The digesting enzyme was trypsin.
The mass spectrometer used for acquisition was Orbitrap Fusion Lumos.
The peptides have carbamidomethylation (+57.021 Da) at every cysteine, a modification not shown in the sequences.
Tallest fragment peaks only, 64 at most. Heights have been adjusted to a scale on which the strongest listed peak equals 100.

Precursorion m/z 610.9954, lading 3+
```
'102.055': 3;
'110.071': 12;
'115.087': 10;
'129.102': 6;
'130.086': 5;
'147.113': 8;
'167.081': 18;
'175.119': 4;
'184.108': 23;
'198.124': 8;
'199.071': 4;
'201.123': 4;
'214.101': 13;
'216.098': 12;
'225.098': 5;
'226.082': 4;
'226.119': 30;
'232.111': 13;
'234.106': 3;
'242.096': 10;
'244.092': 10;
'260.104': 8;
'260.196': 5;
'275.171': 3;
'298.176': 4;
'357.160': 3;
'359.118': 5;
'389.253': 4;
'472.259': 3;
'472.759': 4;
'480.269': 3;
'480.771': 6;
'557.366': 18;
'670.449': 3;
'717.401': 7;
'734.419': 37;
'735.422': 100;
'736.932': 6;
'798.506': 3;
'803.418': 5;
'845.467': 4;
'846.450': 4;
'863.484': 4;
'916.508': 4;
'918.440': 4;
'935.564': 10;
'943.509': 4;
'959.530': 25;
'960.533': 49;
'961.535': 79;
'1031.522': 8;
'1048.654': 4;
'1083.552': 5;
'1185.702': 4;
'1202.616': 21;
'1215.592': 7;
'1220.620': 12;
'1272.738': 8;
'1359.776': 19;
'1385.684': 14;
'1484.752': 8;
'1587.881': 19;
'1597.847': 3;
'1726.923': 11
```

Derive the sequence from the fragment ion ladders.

Taking the precursor at m/z 610.9954 with its charge of 3+, we get a neutral mass of 1829.964 Da.

The y ions, taken from the C-terminus, build up from water plus a proton (19.018):
y1 147.113: +128.095 = K
y2 260.196: +113.083 = L/I
y? 557.366: +297.170 = an unresolved gap
y? 670.449: +113.083 = L/I
y? 798.506: +128.057 = Q
y? 935.564: +137.058 = H
y? 1048.654: +113.090 = L/I
y? 1185.702: +137.048 = H
y? 1272.738: +87.036 = S
y? 1359.776: +87.038 = S
y? 1587.881: +228.105 = a gap, perhaps D + L/I, or E + V, or M + P, or N + N
From the last y ion up to MH+: 243.09 = a gap, perhaps D + Q, or E + N, or G + W

Starting from a proton (1.007), the b series reads from the N-terminus:
b2 244.092: +243.085 = a gap, perhaps D + Q, or E + N, or G + W
b3 359.118: +115.026 = D

Between the cleavages of b 359.118 and y 1359.776, by the precursor mass: 113.08 = L/I

Combined: [243.085]DLSSHLHQL[297.170]LK. These steps give only the mass of each gap. Leu and Ile weigh the same, so both are written L.

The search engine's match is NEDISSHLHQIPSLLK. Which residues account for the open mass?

243.085 = NE (calculated 243.086)
297.170 = PSL (calculated 297.169)
Peptide mass: 1829.964 Da (calculated).

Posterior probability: 99%
Fragment matches: 102.055: imm E, 110.071: imm H, 129.102: y1-H2O, 130.086: y1-NH3, 147.113: y1, 216.098: a2, 226.082: b2-H2O, 244.092: b2, 260.196: y2, 298.176: IPS internal, 359.118: b3, 557.366: y5, 670.449: y6, 736.932: y13^2, 798.506: y7, 935.564: y8, 1048.654: y9, 1185.702: y10, 1272.738: y11, 1359.776: y12, 1587.881: y14